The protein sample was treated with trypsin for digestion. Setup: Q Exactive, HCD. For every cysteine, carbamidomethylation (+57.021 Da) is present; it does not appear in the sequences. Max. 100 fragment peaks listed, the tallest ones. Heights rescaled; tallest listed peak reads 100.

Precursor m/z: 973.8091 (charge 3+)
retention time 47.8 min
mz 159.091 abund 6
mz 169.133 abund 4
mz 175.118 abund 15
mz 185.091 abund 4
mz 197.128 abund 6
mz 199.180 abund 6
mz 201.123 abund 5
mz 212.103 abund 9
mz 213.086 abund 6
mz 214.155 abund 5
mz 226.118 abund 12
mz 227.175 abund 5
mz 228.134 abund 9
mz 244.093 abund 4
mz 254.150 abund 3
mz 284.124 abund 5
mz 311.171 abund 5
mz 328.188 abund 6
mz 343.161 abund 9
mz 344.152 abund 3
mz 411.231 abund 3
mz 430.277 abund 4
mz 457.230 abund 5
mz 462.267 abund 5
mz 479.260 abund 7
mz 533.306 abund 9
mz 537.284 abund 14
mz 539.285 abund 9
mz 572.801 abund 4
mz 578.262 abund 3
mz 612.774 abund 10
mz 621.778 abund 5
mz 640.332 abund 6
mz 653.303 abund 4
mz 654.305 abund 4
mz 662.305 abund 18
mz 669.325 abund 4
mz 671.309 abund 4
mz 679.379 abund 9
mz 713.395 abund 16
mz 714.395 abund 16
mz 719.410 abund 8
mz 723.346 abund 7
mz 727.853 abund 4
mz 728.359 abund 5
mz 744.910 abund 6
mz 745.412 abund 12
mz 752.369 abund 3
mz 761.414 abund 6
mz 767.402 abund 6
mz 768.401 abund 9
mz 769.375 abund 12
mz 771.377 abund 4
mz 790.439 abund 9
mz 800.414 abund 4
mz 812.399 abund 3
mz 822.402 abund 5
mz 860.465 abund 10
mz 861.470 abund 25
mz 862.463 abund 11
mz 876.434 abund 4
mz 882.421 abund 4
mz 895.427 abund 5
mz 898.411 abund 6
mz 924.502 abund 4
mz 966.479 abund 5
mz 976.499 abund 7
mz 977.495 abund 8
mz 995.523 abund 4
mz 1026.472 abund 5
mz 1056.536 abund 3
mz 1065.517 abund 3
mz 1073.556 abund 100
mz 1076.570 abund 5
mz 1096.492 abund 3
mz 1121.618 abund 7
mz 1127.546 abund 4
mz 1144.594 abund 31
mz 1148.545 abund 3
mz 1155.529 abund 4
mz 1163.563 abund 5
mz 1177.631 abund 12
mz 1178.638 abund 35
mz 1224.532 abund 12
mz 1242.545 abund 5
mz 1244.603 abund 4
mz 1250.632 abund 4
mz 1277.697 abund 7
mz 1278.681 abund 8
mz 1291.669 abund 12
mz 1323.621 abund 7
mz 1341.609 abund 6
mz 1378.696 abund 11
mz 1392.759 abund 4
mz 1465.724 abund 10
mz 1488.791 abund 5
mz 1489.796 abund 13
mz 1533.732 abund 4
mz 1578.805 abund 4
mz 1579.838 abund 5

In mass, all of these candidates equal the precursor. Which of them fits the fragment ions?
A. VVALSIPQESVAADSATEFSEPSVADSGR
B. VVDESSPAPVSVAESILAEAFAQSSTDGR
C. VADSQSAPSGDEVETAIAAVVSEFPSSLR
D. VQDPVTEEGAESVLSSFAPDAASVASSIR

The answer is D.

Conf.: firm, 99%
Peak annotations: 1073.556 -> y11, 1144.594 -> y12, 861.470 -> y9, 175.118 -> y1, 537.284 -> y11^2, 1224.532 -> b12-H2O, 1291.669 -> y13, 769.375 -> b7, 1378.696 -> y14, 1465.724 -> y15, 539.285 -> b5, 533.306 -> y5, 343.161 -> b3, 790.439 -> y8, 228.134 -> b2, 719.410 -> y7, 977.495 -> y10+i, 976.499 -> y10, 1323.621 -> b13-H2O, 197.128 -> int. PV, 213.086 -> int. DP, 1341.609 -> b13, 640.332 -> b6, 898.411 -> b8, 284.124 -> int. APD, 1026.472 -> b10, 462.267 -> y4, 1242.545 -> b12, 201.123 -> int. VT, 185.091 -> int. DP-CO, 1155.529 -> b11, 169.133 -> int. PV-CO, 572.801 -> y12^2, 1578.805 -> y16, 244.093 -> int. QD, 1056.536 -> y11-NH3